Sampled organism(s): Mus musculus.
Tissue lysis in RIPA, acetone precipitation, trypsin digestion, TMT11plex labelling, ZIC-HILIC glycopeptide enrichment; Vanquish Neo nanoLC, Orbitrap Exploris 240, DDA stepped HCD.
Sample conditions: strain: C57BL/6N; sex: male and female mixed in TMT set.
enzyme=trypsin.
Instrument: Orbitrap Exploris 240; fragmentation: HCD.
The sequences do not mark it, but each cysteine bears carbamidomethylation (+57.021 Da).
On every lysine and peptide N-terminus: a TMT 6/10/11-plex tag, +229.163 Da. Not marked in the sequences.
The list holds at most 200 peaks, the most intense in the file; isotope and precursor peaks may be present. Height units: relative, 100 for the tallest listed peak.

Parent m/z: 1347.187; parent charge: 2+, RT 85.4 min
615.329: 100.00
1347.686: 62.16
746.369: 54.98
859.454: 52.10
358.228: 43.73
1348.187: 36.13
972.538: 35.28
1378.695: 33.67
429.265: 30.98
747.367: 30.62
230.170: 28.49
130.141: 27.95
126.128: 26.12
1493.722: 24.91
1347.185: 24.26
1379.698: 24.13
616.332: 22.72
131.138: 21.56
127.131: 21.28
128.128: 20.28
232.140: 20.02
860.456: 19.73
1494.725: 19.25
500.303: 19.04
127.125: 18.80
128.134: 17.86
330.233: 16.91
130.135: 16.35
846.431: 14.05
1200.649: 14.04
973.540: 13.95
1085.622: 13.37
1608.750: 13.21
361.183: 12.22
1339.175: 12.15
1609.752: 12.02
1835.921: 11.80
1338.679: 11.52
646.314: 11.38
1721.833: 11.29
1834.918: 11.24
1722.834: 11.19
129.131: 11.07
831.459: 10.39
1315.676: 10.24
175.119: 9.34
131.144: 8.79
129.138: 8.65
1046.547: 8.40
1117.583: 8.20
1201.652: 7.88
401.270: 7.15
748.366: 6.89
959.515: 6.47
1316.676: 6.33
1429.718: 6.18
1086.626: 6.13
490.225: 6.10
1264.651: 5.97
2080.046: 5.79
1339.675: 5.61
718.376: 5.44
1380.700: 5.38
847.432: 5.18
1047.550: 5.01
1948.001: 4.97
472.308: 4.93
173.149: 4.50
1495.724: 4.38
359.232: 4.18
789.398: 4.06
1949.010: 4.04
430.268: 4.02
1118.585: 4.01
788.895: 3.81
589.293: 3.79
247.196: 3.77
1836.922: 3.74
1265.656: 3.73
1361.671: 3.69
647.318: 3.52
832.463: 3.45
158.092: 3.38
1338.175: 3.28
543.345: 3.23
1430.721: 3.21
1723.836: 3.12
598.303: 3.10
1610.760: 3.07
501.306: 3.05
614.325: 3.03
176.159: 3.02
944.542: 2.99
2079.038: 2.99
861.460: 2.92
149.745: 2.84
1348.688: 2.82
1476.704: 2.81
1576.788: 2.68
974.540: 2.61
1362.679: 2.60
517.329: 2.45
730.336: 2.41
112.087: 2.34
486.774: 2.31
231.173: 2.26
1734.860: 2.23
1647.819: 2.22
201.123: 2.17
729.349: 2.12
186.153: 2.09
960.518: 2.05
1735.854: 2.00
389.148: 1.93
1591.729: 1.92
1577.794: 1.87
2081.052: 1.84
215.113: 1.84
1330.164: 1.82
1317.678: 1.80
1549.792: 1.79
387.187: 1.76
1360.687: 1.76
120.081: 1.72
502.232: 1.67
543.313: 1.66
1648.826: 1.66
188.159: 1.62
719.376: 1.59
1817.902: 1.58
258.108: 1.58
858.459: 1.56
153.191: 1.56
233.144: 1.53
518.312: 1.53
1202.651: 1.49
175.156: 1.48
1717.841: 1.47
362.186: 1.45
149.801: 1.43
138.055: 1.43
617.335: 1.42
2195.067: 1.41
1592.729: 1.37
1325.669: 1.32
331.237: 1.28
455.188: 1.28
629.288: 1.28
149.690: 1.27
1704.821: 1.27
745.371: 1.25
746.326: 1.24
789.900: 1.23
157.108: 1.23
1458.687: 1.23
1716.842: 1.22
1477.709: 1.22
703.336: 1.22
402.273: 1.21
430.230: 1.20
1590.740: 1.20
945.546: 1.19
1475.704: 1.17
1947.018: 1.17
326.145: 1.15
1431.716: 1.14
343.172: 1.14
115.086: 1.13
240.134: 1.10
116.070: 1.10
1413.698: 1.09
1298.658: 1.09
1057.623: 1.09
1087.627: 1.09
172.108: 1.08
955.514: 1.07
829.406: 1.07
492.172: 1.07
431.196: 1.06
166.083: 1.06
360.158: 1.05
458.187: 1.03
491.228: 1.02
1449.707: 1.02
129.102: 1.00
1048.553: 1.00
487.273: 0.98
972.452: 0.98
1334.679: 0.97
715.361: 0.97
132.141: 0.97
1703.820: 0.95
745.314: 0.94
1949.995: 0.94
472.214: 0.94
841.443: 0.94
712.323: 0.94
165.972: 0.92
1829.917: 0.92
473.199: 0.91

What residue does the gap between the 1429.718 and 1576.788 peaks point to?
Taking the difference yields 147.070, in agreement with phenylalanine (F), residue mass 147.068.

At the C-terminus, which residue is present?
Arginine, i.e. R.

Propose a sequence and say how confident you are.
QAADMILLDDNFASIVTGVEEGR (confidence 99%)

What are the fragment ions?
112.09 imm(R-NH3)
120.08 imm(F)
126.13 tag reporter
127.13 tag reporter
127.13 tag reporter
128.13 tag reporter
128.13 tag reporter
129.13 tag reporter
129.14 tag reporter
130.14 tag reporter
130.14 tag reporter
131.14 tag reporter
131.14 tag reporter
132.14 tag reporter+i
157.11 y1-H2O
158.09 y1-NH3
175.12 y1
201.12 internal-SI
215.11 y2-NH3
230.17 tag ion
231.17 tag ion+i
232.14 y2
233.14 y2+i
258.11 internal-AAD
330.23 a1
331.24 a1+i
343.17 y3-H2O
358.23 b1
359.23 b1+i
360.16 internal-DMI
361.18 y3
362.19 y3+i
387.19 internal-TGVE
389.15 internal-AADM
401.27 a2
402.27 a2+i
429.27 b2
430.27 b2+i
431.20 internal-ADMI
458.19 internal-LDDN
472.21 y4-H2O
472.31 a3
473.20 y4-NH3
490.23 y4
491.23 y4+i
492.17 internal-DDNF
500.30 b3
501.31 b3+i
589.29 y5
598.30 b4-NH3
615.33 b4
616.33 b4+i
617.34 b4+2i
629.29 y6-NH3
646.31 y6
647.32 y6+i
718.38 a5
719.38 a5+i
729.35 b5-NH3
730.34 y7-NH3
746.37 b5
747.37 b5+i
748.37 b5+2i
829.41 y8-NH3
831.46 a6
832.46 a6+i
841.44 b6-H2O
846.43 y8
847.43 y8+i
859.45 b6
860.46 b6+i
861.46 b6+2i
944.54 a7
945.55 a7+i
955.51 b7-NH3
959.52 y9
960.52 y9+i
972.54 b7
973.54 b7+i
974.54 b7+2i
1046.55 y10
1047.55 y10+i
1048.55 y10+2i
1057.62 a8
1085.62 b8
1086.63 b8+i
1087.63 b8+2i
1117.58 y11
1118.59 y11+i
1200.65 b9
1201.65 b9+i
1202.65 b9+2i
1264.65 y12
1265.66 y12+i
1298.66 b10-NH3
1315.68 b10
1316.68 b10+i
1317.68 b10+2i
1338.18 prec-H2O²⁺
1338.68 prec-NH3²⁺
1339.18 prec-NH3²⁺+i
1339.68 prec-NH3²⁺+2i
1347.19 prec²⁺
1347.69 prec²⁺+i
1348.19 prec²⁺+2i
1348.69 prec²⁺+3i
1360.69 y13-H2O
1361.67 y13-NH3
1362.68 y13-NH3+i
1378.70 y13
1379.70 y13+i
1380.70 y13+2i
1429.72 b11
1430.72 b11+i
1431.72 b11+2i
1475.70 y14-H2O
1476.70 y14-NH3
1477.71 y14-NH3+i
1493.72 y14
1494.73 y14+i
1495.72 y14+2i
1576.79 b12
1577.79 b12+i
1590.74 y15-H2O
1591.73 y15-NH3
1592.73 y15-NH3+i
1608.75 y15
1609.75 y15+i
1610.76 y15+2i
1647.82 b13
1648.83 b13+i
1703.82 y16-H2O
1704.82 y16-H2O+i
1716.84 b14-H2O
1717.84 b14-NH3
1721.83 y16
1722.83 y16+i
1723.84 y16+2i
1734.86 b14
1735.85 b14+i
1817.90 y17-NH3
1829.92 b15-H2O
1834.92 y17
1835.92 y17+i
1836.92 y17+2i
1947.02 b16
1948.00 y18
1949.01 y18+i
2079.04 y19
2080.05 y19+i
2081.05 y19+2i